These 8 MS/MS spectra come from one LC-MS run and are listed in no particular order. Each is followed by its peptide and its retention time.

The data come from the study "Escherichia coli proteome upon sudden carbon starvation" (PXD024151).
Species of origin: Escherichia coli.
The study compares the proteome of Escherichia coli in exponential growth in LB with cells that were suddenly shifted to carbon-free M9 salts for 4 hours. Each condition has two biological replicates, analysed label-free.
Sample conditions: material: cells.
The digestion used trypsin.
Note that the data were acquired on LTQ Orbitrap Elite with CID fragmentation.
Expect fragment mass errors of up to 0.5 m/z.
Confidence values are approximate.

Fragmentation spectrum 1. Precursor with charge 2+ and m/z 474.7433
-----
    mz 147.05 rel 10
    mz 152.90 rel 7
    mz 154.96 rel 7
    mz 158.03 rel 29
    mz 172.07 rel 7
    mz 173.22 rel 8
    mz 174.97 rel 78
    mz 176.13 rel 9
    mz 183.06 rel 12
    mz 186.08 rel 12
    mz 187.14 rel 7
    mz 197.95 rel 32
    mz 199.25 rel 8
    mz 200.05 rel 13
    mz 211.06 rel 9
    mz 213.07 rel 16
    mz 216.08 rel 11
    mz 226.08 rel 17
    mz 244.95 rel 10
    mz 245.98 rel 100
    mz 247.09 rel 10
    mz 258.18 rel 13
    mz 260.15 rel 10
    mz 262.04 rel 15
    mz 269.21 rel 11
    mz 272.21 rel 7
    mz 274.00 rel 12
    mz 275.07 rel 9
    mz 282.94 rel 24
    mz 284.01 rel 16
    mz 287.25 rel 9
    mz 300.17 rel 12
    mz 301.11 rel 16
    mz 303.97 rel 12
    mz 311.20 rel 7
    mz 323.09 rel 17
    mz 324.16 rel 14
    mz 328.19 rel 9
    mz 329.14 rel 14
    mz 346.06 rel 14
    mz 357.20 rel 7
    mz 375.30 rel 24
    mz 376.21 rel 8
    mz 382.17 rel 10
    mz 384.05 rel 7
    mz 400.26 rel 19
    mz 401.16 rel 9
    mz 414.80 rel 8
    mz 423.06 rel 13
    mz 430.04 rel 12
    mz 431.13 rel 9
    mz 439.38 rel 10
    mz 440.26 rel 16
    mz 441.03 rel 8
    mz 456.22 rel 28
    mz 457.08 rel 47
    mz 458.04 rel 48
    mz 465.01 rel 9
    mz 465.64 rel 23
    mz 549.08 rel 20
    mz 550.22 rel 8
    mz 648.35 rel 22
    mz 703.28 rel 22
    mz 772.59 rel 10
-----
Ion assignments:
mz,ion
174.97,y1+
245.98,y2+
549.08,y5+
648.35,y6+
301.11,b3+
400.26,b4+
703.28,b7+
158.03,y1-NH3+
154.96,b2-H2O+
382.17,b4-H2O+
465.64,precursor-H2O++
550.22,y5+ M+1
Leading candidate: DGKVTSDAR
Confidence: 0.99
Runners-up: none in contention
RT (min): 7.4

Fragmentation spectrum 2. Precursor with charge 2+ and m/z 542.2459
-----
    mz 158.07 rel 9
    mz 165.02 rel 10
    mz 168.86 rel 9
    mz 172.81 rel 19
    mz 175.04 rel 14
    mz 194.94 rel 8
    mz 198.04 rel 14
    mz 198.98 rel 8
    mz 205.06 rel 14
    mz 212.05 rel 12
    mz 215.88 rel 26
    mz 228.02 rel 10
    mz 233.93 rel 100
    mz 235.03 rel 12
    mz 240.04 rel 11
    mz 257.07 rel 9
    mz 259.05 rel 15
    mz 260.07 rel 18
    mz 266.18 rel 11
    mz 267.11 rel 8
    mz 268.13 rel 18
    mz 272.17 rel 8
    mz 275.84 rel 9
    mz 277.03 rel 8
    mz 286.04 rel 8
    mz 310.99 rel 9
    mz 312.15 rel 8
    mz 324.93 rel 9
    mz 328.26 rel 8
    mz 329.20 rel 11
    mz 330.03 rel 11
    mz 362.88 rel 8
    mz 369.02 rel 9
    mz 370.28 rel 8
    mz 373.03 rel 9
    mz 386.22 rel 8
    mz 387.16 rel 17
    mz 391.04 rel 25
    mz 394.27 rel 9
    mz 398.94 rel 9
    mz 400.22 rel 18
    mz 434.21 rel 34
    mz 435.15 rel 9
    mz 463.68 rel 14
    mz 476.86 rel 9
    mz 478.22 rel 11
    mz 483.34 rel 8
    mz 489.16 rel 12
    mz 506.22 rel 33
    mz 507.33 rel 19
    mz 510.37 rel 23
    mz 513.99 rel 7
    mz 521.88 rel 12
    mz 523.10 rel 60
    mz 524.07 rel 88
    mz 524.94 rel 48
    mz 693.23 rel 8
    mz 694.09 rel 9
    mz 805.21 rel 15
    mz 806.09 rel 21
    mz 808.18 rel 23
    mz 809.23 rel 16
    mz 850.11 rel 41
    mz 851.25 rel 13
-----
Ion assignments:
mz,ion
233.93,y2+
434.21,y4+
808.18,y7+
275.84,b2+
391.04,b3+
521.88,b4+
850.11,b7+
259.05,b2-NH3+
373.03,b3-H2O+
435.15,y4+ M+1
851.25,b7+ M+1
Leading candidate: M[Oxidation]QDMKAESK
Confidence: 0.95
Runners-up: none in contention
RT (min): 7.5

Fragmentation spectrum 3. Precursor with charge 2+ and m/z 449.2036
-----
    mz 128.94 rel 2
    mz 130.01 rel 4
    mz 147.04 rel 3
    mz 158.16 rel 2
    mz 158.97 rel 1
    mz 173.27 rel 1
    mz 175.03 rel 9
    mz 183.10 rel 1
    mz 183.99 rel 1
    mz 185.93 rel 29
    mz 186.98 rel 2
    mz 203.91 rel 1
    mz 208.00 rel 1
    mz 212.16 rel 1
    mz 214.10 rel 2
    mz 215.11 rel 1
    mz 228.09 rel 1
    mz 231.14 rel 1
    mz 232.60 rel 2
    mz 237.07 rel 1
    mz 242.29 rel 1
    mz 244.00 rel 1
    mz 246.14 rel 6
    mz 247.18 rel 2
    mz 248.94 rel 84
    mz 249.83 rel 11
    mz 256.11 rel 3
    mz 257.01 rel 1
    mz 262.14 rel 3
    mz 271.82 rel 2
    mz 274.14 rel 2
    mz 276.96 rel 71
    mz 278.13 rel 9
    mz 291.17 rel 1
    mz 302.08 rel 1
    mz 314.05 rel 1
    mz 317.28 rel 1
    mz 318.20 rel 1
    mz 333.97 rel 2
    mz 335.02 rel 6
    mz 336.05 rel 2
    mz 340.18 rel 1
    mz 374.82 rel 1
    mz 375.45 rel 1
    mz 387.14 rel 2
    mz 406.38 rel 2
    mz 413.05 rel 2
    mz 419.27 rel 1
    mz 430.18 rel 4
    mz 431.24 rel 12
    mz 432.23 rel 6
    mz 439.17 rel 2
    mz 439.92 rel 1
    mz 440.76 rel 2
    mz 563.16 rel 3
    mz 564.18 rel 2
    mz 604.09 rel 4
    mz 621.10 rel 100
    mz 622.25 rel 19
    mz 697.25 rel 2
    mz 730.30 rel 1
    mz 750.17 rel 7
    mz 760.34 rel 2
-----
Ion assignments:
mz,ion
147.04,y1+
335.02,y3+
621.10,y6+
750.17,y7+
276.96,b2+
333.97,b3+
563.16,b5+
128.94,y1-H2O+
130.01,y1-NH3+
604.09,y6-NH3+
248.94,a2+
622.25,y6+ M+1
Leading candidate: FEGNDTSK
Confidence: 0.99
Runners-up: none in contention
RT (min): 10.1

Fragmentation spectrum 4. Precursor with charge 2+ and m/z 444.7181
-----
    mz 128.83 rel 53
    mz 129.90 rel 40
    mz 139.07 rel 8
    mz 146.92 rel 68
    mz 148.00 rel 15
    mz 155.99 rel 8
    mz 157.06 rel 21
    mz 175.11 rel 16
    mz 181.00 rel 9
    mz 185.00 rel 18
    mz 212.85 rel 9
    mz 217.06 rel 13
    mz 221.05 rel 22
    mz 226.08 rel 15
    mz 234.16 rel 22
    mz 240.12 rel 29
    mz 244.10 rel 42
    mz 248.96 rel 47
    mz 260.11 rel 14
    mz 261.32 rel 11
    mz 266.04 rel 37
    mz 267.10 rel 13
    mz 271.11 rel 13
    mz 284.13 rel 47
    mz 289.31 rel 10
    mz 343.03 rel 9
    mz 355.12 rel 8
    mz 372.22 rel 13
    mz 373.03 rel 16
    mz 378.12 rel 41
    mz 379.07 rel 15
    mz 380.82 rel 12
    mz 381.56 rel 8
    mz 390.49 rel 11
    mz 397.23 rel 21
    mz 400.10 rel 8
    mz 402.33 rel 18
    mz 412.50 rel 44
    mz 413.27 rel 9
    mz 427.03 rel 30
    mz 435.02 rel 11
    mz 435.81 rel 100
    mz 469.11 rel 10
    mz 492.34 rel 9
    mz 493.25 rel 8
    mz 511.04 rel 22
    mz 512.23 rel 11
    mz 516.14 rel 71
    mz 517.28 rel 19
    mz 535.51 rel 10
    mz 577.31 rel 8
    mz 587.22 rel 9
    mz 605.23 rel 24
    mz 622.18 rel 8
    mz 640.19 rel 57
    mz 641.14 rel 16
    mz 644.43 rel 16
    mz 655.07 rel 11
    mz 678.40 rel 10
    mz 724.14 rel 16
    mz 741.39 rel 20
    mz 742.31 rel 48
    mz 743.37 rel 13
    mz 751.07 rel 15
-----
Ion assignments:
mz,ion
284.13,y2+
397.23,y3+
640.19,y5+
741.39,y6+
248.96,b2+
378.12,b3+
605.23,b5+
742.31,b6+
266.04,y2-H2O+
587.22,b5-H2O+
221.05,a2+
435.81,precursor-H2O++
379.07,b3+ M+1
641.14,y5+ M+1
743.37,b6+ M+1
Leading candidate: M[Oxidation]TENIHK
Confidence: 0.99
Runners-up: none in contention
RT (min): 7.8

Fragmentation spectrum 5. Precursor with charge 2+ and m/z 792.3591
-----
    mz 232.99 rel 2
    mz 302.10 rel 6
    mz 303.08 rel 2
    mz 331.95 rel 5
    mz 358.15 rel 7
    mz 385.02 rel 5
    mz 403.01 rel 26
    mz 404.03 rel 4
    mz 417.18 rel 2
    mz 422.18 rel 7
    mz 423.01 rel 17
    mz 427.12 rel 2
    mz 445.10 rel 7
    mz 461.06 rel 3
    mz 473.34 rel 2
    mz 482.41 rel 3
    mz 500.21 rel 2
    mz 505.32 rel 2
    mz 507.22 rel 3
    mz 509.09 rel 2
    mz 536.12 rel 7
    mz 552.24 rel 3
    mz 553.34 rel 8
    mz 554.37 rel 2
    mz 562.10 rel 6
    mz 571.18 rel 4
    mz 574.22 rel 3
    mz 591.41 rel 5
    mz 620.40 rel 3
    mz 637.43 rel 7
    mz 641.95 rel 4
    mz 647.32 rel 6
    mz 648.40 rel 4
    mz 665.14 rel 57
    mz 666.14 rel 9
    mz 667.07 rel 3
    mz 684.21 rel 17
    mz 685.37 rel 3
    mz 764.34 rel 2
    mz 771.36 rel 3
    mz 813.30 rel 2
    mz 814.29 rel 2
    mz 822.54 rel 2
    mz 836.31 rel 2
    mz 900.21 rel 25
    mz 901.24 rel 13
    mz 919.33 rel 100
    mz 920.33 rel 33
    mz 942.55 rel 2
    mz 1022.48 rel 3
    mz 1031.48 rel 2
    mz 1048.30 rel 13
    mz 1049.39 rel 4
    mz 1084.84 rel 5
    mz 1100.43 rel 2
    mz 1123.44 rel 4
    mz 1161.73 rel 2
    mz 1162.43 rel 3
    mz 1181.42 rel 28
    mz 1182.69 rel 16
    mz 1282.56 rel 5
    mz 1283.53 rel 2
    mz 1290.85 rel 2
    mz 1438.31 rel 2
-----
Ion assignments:
mz,ion
422.18,y3+
813.30,y6+
507.22,y8++
1181.42,y10+
591.41,y10++
1282.56,y11+
641.95,y11++
302.10,b3+
403.01,b4+
500.21,b5+
571.18,b6+
771.36,b8+
1031.48,b10+
1162.43,b11+
536.12,y4-NH3+
385.02,b4-H2O+
684.21,y5+ or b7+
900.21,y7+ or b9+
1283.53,y11+ M+1
Leading candidate: SDVTPALSEMMQM[Oxidation]K
Confidence: 0.90
Runners-up: none in contention
RT (min): 102.1

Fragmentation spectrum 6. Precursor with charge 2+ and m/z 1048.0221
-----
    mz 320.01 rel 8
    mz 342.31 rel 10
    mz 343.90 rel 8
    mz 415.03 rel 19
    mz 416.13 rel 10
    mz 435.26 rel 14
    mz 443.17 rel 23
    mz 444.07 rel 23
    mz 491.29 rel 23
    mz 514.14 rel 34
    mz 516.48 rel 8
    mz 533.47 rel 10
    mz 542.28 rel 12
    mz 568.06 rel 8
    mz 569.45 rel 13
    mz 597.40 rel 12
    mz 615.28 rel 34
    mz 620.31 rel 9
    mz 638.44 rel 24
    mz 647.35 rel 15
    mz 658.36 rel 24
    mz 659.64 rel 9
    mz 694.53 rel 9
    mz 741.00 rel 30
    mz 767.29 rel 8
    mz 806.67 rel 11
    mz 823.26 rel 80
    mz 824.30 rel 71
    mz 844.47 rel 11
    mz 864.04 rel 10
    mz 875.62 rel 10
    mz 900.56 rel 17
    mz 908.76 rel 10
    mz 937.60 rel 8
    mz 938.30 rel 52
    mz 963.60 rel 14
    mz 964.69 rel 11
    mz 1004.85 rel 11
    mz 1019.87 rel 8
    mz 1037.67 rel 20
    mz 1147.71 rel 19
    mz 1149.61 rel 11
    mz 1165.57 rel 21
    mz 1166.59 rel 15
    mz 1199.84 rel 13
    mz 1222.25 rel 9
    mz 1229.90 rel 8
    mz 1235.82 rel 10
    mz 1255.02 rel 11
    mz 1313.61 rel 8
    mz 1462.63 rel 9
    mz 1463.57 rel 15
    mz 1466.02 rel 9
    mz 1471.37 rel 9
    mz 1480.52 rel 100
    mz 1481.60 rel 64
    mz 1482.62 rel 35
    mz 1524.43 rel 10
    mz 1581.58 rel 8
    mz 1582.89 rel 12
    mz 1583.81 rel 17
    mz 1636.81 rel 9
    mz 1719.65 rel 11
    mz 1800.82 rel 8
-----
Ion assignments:
mz,ion
491.29,y4+
638.44,y5+
823.26,y7+
938.30,y8+
1037.67,y9+
1165.57,y10+
1480.52,y13+
741.00,y13++
1581.58,y14+
900.56,y16++
443.17,b4+
514.14,b5+
615.28,b6+
1719.65,b16+
620.31,y5-H2O+
1462.63,y13-H2O+
1463.57,y13-NH3+
597.40,b6-H2O+
1166.59,y10+ M+1
1481.60,y13+ M+1
Leading candidate: [Gln->pyro-Glu]-QAIFATPAFQVDGKFDNSR
Confidence: 0.99
Runners-up: none in contention
RT (min): 130.9

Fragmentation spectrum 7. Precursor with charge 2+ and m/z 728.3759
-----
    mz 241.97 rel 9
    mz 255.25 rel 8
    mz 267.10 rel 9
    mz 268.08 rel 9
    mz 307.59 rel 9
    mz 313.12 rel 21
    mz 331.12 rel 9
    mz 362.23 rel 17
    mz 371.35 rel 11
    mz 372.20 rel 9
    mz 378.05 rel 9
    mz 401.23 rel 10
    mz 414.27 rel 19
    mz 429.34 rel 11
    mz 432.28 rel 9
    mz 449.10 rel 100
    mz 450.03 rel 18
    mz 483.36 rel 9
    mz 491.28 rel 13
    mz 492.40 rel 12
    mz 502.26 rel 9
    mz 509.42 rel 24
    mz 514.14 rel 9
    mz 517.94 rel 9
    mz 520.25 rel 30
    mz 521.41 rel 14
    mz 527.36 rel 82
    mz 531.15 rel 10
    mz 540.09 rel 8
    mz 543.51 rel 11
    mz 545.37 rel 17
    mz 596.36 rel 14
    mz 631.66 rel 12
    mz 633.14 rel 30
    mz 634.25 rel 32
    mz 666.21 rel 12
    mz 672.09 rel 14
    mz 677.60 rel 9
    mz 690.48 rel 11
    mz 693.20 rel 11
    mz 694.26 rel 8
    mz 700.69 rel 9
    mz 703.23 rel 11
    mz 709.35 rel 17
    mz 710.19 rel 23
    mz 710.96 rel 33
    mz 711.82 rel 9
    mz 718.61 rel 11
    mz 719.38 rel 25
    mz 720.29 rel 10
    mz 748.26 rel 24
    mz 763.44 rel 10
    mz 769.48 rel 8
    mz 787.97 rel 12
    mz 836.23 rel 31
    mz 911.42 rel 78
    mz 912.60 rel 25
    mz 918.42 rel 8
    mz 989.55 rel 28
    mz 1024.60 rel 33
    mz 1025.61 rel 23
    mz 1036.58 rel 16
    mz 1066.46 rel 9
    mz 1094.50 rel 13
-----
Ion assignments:
mz,ion
362.23,y3+
449.10,y4+
520.25,y5+
633.14,y6+
748.26,y7+
911.42,y8+
1024.60,y9+
331.12,b4+
432.28,b5+
545.37,b6+
1094.50,b11+
502.26,y5-H2O+
313.12,b4-H2O+
414.27,b5-H2O+
527.36,b6-H2O+
918.42,b9-H2O+
989.55,b10-H2O+
719.38,precursor-H2O++
450.03,y4+ M+1
521.41,y5+ M+1
912.60,y8+ M+1
1025.61,y9+ M+1
Leading candidate: ATTGTLYDLASNTK
Confidence: 0.99
Runners-up: none in contention
RT (min): 86.9

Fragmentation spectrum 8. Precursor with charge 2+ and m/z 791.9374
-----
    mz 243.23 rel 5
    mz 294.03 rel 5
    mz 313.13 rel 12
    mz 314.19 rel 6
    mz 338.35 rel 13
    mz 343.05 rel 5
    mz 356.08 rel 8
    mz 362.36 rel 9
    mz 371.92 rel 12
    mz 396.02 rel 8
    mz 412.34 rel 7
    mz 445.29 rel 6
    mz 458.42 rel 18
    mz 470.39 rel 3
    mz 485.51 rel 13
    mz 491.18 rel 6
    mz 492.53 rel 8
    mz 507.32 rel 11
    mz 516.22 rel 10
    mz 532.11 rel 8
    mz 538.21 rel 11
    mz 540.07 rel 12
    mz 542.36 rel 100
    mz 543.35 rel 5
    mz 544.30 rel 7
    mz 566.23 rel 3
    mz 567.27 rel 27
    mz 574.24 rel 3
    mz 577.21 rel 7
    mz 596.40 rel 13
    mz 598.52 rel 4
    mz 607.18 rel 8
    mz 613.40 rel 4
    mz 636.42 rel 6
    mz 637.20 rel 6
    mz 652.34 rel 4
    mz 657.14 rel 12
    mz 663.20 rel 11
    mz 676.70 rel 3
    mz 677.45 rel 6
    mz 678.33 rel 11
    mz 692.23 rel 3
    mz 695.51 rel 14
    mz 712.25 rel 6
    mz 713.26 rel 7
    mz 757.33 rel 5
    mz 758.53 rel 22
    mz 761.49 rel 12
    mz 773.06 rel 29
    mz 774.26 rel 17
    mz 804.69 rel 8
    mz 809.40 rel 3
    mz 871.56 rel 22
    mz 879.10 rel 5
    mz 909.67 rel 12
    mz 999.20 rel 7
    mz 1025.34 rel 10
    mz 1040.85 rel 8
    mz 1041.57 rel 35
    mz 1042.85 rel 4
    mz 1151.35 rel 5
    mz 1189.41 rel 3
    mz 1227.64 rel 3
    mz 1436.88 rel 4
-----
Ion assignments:
mz,ion
445.29,y4+
542.36,y5+
758.53,y7+
871.56,y8+
1227.64,y11+
243.23,b2+
470.39,b4+
1041.57,b9+
1436.88,b13+
338.35,b3-H2O+
566.23,b5-H2O+
567.27,b5-NH3+
695.51,b6-NH3+
543.35,y5+ M+1
Leading candidate: NKINNQITDPAQVK
Confidence: 0.99
Runners-up: none in contention
RT (min): 45.9